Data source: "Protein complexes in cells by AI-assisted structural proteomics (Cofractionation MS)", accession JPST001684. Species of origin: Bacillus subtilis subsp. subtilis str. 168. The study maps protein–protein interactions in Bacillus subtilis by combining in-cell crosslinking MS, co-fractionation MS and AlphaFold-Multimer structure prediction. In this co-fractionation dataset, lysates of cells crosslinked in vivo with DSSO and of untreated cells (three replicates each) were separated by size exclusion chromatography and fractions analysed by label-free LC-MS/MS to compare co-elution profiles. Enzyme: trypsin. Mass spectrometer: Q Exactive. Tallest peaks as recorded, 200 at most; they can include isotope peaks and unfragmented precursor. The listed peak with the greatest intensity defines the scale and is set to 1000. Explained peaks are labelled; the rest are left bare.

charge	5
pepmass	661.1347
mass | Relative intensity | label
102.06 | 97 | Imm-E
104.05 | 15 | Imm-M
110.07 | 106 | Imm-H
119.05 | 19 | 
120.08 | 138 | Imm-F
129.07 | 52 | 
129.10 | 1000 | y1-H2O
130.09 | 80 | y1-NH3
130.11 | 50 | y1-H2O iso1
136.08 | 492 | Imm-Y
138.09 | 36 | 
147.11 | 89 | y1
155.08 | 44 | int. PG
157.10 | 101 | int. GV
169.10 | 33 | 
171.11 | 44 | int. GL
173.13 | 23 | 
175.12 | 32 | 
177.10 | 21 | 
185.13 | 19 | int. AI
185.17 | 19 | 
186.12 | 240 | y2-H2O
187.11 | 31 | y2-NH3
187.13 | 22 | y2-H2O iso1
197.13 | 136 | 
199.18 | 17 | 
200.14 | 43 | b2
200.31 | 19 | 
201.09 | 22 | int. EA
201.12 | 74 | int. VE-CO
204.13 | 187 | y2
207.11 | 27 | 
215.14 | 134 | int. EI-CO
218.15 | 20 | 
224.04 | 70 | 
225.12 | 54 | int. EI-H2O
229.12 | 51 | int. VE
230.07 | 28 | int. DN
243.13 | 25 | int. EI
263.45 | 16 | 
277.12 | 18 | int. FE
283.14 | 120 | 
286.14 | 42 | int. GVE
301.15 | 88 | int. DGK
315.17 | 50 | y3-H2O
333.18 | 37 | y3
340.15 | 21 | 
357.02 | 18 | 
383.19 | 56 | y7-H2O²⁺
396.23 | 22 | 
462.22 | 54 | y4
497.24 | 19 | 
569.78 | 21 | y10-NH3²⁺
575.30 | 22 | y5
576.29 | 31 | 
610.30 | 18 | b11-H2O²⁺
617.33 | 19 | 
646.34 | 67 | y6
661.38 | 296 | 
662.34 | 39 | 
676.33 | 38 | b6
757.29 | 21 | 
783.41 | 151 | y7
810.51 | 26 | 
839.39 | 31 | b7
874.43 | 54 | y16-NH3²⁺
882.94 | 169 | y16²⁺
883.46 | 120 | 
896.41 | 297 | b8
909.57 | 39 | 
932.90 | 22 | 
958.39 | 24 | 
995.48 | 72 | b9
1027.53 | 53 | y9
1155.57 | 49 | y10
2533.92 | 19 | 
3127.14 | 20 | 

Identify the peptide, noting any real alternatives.
AKFEEAYGVEIDGKPGLDNIQMLHAIEEGK
Estimated probability: 0.99